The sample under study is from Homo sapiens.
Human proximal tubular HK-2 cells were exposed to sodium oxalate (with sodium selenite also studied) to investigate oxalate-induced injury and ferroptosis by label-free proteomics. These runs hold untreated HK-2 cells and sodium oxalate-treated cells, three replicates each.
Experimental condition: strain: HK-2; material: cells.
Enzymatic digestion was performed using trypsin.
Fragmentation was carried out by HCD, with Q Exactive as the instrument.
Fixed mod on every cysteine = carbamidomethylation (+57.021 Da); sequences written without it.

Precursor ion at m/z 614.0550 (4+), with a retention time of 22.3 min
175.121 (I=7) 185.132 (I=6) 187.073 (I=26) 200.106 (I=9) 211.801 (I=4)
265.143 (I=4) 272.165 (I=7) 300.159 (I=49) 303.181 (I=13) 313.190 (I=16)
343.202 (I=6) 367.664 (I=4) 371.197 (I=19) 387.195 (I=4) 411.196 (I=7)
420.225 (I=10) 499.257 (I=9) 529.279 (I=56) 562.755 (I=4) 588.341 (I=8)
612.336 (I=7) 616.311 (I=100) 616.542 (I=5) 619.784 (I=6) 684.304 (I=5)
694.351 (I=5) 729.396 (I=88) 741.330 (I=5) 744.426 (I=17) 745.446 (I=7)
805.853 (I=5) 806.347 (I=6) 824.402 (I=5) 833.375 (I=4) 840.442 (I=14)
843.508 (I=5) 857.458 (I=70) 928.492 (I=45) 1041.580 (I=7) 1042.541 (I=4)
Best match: HIDCAHVYQNENEVGVAIQEK, probability 90%
Modified residues: only the fixed ones
Calculated monoisotopic mass: 2452.1441 Da
Mass error: +19.0 ppm
Intensity explained: 10%
Bond coverage: 9 of 20
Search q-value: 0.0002
Taxon: Homo sapiens
Precursor neutral mass: 2452.191 Da
Order taken from the database: H1-H6, Y8-Q9, G15-V16, A17-K21
Peaks accounted for: 367.664: b6^2+, 387.195: y3-NH3, 562.755: b9^2+, 588.341: y5, 619.784: b10^2+, 684.304: b11^2+, 741.330: b12^2+, 744.426: y7, 805.853: b13^2+, 833.375: b7, 843.508: y8